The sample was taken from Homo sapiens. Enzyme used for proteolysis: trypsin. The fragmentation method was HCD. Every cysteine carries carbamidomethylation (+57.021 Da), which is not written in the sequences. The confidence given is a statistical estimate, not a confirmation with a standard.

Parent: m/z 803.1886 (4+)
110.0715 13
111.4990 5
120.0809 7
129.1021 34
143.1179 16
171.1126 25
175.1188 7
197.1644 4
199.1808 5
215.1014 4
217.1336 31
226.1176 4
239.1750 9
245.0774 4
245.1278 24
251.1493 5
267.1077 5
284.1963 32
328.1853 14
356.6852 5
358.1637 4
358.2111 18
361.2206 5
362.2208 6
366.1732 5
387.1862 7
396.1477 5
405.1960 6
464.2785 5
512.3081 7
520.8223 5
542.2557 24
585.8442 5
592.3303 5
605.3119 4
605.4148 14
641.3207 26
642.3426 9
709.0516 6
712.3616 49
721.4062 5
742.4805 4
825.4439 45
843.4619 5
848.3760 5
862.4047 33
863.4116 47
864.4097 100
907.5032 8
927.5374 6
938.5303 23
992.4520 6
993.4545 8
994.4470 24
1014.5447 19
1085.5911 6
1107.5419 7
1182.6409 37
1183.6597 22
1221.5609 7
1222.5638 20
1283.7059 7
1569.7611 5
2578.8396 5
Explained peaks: 405.1960: y3 +EQ[Deamidated]K, 542.2557: y4 +H, 641.3207: y5 +V, 712.3616: y6 +A, 356.6852: y6 2+, 825.4439: y7 +L, 938.5303: y8 +L, 1085.5911: y9 +F, 1182.6409: y10 +P, 1283.7059: y11 +T, 642.3426: y11 2+, 605.4148: b5, 742.4805: b6 +H, 927.5374: b8 +AN, 464.2785: b8 2+, 520.8223: b9 2+ +I, 721.4062: b13 2+, 605.3119: b16 3+ +KDE, 1014.5447: b18 2+ +LT, 709.0516: b19 3+ +P, 129.1021: y1-H2O, 387.1862: y3-H2O, 512.3081: b9-NH3 2+, 284.1963: int. LAV, 358.2111: int. PFL, 366.1732: int. VHE, 396.1477: int. HEQ[Deamidated], 110.0715: immonium H, 120.0809: immonium F
Sequence: KLLLHHANIESANKDELTPFLLAVHEQ[Deamidated]K (near certain, 99%)
Formula: C145H233N39O43; Calculated monoisotopic mass: 3208.7244 Da; Intensity explained: 47%; From protein: Putative ankyrin repeat domain-containing protein 26-like protein (ANKRD26P1, Q6NSI1); Position in protein: 167-194; Organism: Homo sapiens; Measured neutral mass: 3208.725 Da